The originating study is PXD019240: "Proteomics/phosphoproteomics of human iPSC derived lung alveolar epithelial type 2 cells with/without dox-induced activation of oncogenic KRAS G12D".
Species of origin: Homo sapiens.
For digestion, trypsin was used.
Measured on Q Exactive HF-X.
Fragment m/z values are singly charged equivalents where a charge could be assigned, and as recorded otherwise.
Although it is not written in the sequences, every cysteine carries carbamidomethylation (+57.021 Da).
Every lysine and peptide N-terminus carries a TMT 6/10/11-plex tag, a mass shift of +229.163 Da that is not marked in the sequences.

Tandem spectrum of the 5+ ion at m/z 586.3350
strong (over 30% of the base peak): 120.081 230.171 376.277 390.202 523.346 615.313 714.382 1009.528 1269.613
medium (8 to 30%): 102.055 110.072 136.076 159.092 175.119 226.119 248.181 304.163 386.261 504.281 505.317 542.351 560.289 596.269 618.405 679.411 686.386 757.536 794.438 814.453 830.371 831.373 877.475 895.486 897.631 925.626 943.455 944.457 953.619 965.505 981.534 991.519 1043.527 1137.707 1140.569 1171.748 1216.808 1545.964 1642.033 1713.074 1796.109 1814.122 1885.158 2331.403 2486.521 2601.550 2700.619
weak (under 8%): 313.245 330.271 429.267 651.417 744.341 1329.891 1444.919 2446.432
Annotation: y1 +K 376.28; y2 +E 505.32; y3 +L 618.41; y6 +KLQ 1216.81; y7 +L 1329.89; y8 +D 1444.92; y9 +T 1545.96; b2 +AQ 429.27; b3 +L 542.35; b4 +H 679.41; b5 +D 794.44; b6 +T 895.49; b7 +N 1009.53; b8 +M 1140.57; b9 +E 1269.61; y10-NH3 1642.03; b6-H2O 877.48; b7-H2O 991.52; a4 651.42; a7 981.53; immonium E 102.06; immonium H 110.07; intact tag 230.17
ID: AQLHDTNMELTDLKLQLEK
Certainty: 0.99
Elemental formula: C120[13C]12H222N29[15N]3O39S
Explained intensity: 39%
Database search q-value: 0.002
Order taken from the database: A1-Q2, K14-Q16